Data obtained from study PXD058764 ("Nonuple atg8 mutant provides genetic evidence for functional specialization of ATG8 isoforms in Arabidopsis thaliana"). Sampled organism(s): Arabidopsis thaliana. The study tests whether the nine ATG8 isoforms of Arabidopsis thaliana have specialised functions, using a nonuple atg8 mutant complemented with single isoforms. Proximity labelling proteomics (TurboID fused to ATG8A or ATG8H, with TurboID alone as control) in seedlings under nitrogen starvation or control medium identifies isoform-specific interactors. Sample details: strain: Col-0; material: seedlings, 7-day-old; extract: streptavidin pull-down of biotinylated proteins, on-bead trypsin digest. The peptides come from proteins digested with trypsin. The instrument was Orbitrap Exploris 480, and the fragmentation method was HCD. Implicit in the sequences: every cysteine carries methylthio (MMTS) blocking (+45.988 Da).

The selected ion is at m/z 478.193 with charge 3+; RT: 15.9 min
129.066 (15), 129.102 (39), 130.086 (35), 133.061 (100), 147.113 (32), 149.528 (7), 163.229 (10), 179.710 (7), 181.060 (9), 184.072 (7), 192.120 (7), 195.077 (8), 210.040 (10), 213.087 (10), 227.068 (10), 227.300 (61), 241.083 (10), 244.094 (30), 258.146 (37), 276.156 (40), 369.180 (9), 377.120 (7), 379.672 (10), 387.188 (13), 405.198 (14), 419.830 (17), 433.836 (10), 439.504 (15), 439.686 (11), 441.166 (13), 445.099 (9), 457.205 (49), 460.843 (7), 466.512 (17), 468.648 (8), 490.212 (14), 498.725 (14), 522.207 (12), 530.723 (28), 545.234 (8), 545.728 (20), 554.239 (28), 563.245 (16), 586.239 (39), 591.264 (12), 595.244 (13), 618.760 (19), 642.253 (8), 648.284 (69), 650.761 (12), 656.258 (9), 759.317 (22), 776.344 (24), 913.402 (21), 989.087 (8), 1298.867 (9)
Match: DQEM[Oxidation]HQGGEEEK
Chance of being right: 99%
Chemical formula: C55H85N17O26S; Monoisotopic mass: 1431.5572 Da; Observed mass: 1431.557 Da
Identified fragments:
129.066 15 none
129.102 39 y1-H2O
130.086 35 y1-NH3
133.061 100 none
147.113 32 y1
149.528 7 none
163.229 10 none
179.710 7 none
181.060 9 none
184.072 7 none
192.120 7 none
195.077 8 none
210.040 10 none
213.087 10 none
227.068 10 b2-NH3
227.300 61 none
241.083 10 none
244.094 30 b2
258.146 37 y2-H2O
276.156 40 y2
369.180 9 none
377.120 7 none
379.672 10 y7-H2O^2
387.188 13 y3-H2O
405.198 14 y3
419.830 17 none
433.836 10 none
439.504 15 none
439.686 11 none
441.166 13 b8-H2O^2
445.099 9 none
457.205 49 y8^2
460.843 7 none
466.512 17 none
468.648 8 none
490.212 14 none
498.725 14 y9-CH4SO^2
522.207 12 y9-NH3^2
530.723 28 y9^2
545.234 8 none
545.728 20 none
554.239 28 none
563.245 16 y10-CH4SO^2
586.239 39 y10-H2O^2
591.264 12 y5
595.244 13 y10^2
618.760 19 none
642.253 8 none
648.284 69 y6
650.761 12 y11-NH3^2
656.258 9 none
759.317 22 y7-NH3
776.344 24 y7
913.402 21 y8
989.087 8 none
1298.867 9 none